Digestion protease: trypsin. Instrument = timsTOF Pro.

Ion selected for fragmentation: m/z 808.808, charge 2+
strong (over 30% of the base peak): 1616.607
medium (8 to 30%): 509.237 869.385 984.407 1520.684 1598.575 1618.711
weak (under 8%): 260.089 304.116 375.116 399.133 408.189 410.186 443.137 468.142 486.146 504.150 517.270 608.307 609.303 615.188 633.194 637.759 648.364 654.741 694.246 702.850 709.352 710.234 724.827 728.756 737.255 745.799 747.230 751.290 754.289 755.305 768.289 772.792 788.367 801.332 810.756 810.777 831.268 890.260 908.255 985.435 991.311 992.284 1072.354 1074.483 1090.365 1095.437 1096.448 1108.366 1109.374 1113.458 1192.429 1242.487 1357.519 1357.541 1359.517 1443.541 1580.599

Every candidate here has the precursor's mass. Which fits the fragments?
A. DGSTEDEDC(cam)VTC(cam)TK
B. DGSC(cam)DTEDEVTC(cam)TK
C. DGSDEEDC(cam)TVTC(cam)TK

Choice C, DGSDEEDC(cam)TVTC(cam)TK. Counting the matched b and y ions gives 7 for A, 7 for B and 16 for C.

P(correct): 99%
Peaks accounted for: 260.09 (b3), 375.12 (b4), 408.19 (y3), 486.15 (b5-H2O), 504.15 (b5), 509.24 (y4), 608.31 (y5), 615.19 (b6-H2O), 633.19 (b6), 709.35 (y6), 751.29 (y13^2+), 869.39 (y7), 890.26 (b8-H2O), 908.26 (b8), 984.41 (y8), 1090.37 (b10-H2O), 1095.44 (y9-H2O), 1096.45 (y9-H2O 13C), 1108.37 (b10), 1113.46 (y9), 1242.49 (y10), 1357.52 (y11), 1616.61 (prec)